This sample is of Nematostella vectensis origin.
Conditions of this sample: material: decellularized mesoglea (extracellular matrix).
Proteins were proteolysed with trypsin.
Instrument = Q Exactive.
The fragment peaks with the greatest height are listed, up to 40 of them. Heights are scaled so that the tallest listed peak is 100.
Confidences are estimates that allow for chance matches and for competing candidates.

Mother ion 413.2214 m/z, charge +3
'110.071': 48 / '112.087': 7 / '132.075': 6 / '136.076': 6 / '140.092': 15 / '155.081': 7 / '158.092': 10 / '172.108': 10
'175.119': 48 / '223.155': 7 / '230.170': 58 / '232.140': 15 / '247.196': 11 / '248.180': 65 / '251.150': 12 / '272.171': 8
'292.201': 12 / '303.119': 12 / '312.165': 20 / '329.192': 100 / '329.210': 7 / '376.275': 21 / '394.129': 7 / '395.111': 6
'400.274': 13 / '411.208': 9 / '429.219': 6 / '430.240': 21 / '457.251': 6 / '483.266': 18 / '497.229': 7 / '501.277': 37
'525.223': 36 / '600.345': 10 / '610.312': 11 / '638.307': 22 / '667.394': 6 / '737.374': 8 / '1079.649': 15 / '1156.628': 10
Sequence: NC(+57.02)HLLVATPGR
Posterior probability: 99%
Mass error: +2.1 ppm; Explained intensity: 61%; Bonds covered: 7 of 10; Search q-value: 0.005; Precursor neutral mass: 1236.642 Da; Stretches of unproven order: N1-L4
Annotation: [(175.119, "y1"), (232.140, "y2"), (329.192, "y3"), (430.240, "y4"), (501.277, "y5"), (600.345, "y6"), (525.223, "b4"), (638.307, "b5"), (737.374, "b6"), (158.092, "y1-NH3"), (312.165, "y3-NH3"), (483.266, "y5-H2O"), (394.129, "b3-H2O"), (395.111, "b3-NH3"), (497.229, "a4"), (610.312, "a5"), (155.081, "int(PG)"), (223.155, "int(HL-CO)"), (251.150, "int(HL)"), (110.071, "imm(H)"), (112.087, "imm(R-NH3)")]